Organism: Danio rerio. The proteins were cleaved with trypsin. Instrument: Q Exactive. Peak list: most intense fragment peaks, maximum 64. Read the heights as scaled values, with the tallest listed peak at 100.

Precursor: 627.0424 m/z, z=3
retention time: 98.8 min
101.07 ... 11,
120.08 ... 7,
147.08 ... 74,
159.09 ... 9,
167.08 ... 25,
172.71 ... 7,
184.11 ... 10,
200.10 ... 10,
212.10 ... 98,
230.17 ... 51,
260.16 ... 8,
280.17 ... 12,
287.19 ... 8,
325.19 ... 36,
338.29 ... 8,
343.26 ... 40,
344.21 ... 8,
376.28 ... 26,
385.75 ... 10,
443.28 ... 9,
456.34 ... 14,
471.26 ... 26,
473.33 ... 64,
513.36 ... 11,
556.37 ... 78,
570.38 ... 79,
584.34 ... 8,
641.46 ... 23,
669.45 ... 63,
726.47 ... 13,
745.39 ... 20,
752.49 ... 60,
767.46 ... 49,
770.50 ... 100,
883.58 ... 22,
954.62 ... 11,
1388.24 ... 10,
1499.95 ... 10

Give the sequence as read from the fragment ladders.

Precursor: m/z 627.0424; charge: 3+; neutral mass: 1878.105 Da.

The y-ion series, read from the C-terminus, with a start of 19.018 (water plus a proton):
y1 147.08: +128.06 = Q
y2 260.16: +113.08 = L/I
y4 471.26: +211.10 = a gap (could be N + P, in either order)
y5 584.34: +113.08 = L/I
Taking the last y ion from MH+ leaves 1294.77 = a stretch that the mass alone does not identify

b-ion series, N-terminus onward, starting at 1.007 (a proton):
b1 343.26: +342.25 = L/I with the terminal +229.16
b2 456.34: +113.08 = L/I
b3 513.36: +57.02 = G
b4 570.38: +57.02 = G
b5 669.45: +99.07 = V
b6 770.50: +101.05 = T
b7 883.58: +113.08 = L/I
b8 954.62: +71.04 = A

Joining the ladders at b 954.62 and y 584.34: 341.16 = a stretch that the mass alone does not identify

So far the sequence reads (tmt)-LLGGVTLA<gap 341.16>L<gap 211.10>LQ, with masses in place of the unread parts. L is written for L/I.

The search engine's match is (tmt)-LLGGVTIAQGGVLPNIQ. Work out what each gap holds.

The gap of 341.16 is QGGV, calculated 341.170.
The gap of 211.10 is PN, calculated 211.096.
Total: 1878.114 Da calculated, 1878.105 Da from the precursor.

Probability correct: 0.99
Annotated peaks: y1 +Q = 147.08, y2 +I = 260.16, y4 +PN = 471.26, y5 +L = 584.34, b1 +(tmt)-L = 343.26, b2 +L = 456.34, b3 +G = 513.36, b4 +G = 570.38, b5 +V = 669.45, b6 +T = 770.50, b7 +I = 883.58, b8 +A = 954.62, b6-18 = 752.49, a5 = 641.46, internal PN-28 = 184.11, internal AQ = 200.10, internal PN = 212.10, internal LPN = 325.19, Q immonium = 101.07, cleaved tag = 230.17